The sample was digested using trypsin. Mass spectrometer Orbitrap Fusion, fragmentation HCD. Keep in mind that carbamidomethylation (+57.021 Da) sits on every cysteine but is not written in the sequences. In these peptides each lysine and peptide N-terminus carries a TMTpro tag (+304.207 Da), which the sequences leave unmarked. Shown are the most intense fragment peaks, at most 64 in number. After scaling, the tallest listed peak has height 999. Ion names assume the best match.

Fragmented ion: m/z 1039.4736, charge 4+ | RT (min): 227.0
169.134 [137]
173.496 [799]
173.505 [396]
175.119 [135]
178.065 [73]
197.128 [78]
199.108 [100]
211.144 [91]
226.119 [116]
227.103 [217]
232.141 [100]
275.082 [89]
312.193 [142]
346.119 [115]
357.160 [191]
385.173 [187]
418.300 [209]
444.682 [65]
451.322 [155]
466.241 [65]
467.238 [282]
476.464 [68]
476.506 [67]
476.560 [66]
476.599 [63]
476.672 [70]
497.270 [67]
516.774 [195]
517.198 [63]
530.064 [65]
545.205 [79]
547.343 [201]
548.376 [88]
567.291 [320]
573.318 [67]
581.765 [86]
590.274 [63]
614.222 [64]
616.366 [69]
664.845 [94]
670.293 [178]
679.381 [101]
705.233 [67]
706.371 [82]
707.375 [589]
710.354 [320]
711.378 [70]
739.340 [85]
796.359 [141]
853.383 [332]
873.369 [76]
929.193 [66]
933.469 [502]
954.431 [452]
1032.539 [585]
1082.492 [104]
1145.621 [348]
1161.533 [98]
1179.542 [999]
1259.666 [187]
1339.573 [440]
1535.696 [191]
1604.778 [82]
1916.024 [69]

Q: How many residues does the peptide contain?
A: Residues: 35.

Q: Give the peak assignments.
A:
169.134 → int PV-CO
175.119 → y_1
197.128 → int PV
199.108 → int TP
211.144 → int PI
226.119 → int PQ
227.103 → int PE
232.141 → y_2
275.082 → int NC
312.193 → int PIT
346.119 → int NCA
357.160 → int CPV
385.173 → int PTGE
418.300 → b_1
466.241 → y_4
545.205 → int PTGEC
547.343 → b_2
567.291 → y_5
581.765 → y_12-NH3^2
590.274 → y_12^2
670.293 → y_13^2
679.381 → a_3
705.233 → int PTGECC
707.375 → b_3
739.340 → y_7
796.359 → y_8
853.383 → y_9
933.469 → b_5
954.431 → y_10
1032.539 → b_6
1082.492 → y_11
1145.621 → b_7
1161.533 → y_12-H2O
1179.542 → y_12
1259.666 → b_8
1339.573 → y_13
1535.696 → y_15
1604.778 → b_11

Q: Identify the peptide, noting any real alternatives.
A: IECPEVLNCANPITPTGECCPVCPQTGGGDTSFGR
Certainty: 99%